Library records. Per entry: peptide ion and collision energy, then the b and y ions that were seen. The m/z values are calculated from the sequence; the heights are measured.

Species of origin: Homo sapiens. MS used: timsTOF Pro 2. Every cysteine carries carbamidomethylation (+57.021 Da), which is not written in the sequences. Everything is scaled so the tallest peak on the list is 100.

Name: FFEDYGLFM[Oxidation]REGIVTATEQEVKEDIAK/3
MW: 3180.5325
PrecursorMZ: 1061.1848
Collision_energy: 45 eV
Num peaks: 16
424.1867 51 b3
446.2609 70 y4
575.3035 34 y5
645.3328 41 y11++
731.3752 6 y13++
759.2985 53 b6
811.3714 100 b13++
860.9056 35 b14++
931.5095 58 y8
1059.5681 81 y9
1061.9932 72 b18++
1240.6387 46 y22++
1379.6838 75 y24++
1426.1602 54 b24++
1444.2051 89 y25++
1518.2208 38 b26++

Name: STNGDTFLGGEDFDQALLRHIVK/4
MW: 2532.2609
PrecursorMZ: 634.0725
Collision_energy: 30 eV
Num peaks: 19
475.1783 44 b5
496.3242 34 y4
539.3482 72 y9++
576.2260 47 b6
596.8617 68 y10++
652.4253 45 y5
670.3959 38 y11++
723.2944 16 b7
727.9094 67 y12++
765.5094 64 y6
792.4307 60 y13++
820.9414 43 y14++
836.3785 51 b8
849.4521 100 y15++
878.5934 39 y7
893.4000 49 b9
905.9941 76 y16++
950.4214 34 b10
1077.6891 51 y9

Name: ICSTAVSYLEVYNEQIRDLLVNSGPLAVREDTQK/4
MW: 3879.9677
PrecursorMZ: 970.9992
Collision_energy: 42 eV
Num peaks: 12
274.1220 57 b2
462.2017 48 b4
491.2460 39 y4
533.2388 44 b5
632.3073 57 b6
719.3392 48 b7
813.9441 51 y15++
870.4861 58 y16++
882.4026 12 b8
946.4952 100 y8
995.4866 34 b9
1124.5293 43 b10

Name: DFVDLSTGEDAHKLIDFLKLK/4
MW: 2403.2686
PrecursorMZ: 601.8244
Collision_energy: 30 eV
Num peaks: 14
263.1026 43 b2
362.1711 34 b3
627.9003 100 y10++
648.4443 55 y5
720.9323 52 y12++
763.4713 53 y6
785.4536 44 y13++
813.9643 57 y14++
864.4882 94 y15++
908.0042 58 y16++
964.5462 13 y17++
1022.0597 26 y18++
1071.5939 28 y19++
1117.7344 42 y9

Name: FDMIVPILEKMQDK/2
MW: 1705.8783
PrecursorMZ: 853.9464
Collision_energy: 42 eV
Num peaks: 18
262.1397 45 y2
263.1026 62 b2
390.1983 36 y3
394.1431 100 b3
507.2272 52 b4
521.2388 25 y4
606.2956 20 b5
649.3338 13 y5
778.3763 21 y6
816.4324 20 b7
891.4604 25 y7
929.5165 22 b8
1004.5445 8 y8
1101.5973 64 y9
1200.6656 56 y10
1313.7498 28 y11
1317.6946 24 b11
1560.7800 21 b13